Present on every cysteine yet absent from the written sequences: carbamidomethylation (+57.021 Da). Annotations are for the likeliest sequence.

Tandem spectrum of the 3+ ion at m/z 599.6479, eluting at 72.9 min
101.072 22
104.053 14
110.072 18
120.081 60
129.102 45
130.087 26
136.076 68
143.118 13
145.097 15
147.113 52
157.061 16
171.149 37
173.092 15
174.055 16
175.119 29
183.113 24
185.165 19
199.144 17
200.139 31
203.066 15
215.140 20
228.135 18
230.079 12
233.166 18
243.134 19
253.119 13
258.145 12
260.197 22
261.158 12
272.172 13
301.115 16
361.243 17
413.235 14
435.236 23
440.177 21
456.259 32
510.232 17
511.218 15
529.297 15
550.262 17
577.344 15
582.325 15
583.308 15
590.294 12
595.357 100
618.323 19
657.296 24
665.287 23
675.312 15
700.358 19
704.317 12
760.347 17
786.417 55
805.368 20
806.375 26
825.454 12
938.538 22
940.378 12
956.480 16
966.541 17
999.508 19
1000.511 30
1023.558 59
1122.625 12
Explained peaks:
m/z 147.113: y1 +K
m/z 260.197: y2 +L
m/z 361.243: y3 +T
m/z 595.357: y5 +PH
m/z 966.541: y9
m/z 1023.558: y10 +G
m/z 1122.625: y11 +V
m/z 228.135: b2 +QV
m/z 675.312: b6
m/z 129.102: y1-H2O
m/z 130.087: y1-NH3
m/z 577.344: y5-H2O
m/z 440.177: b4-NH3
m/z 510.232: b5-H2O
m/z 511.218: b5-NH3
m/z 657.296: b6-H2O
m/z 101.072: a1
m/z 200.139: a2
m/z 301.115: NDA internal
m/z 110.072: imm H
m/z 120.081: imm F
First choice: QVNDAFVGGSNIPHTLK [very high]
Modifications: none
Calculated mass: 1795.9217 Da
Measured neutral mass: 1795.922 Da

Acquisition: Digestion: trypsin. Precursor fragmentation: HCD.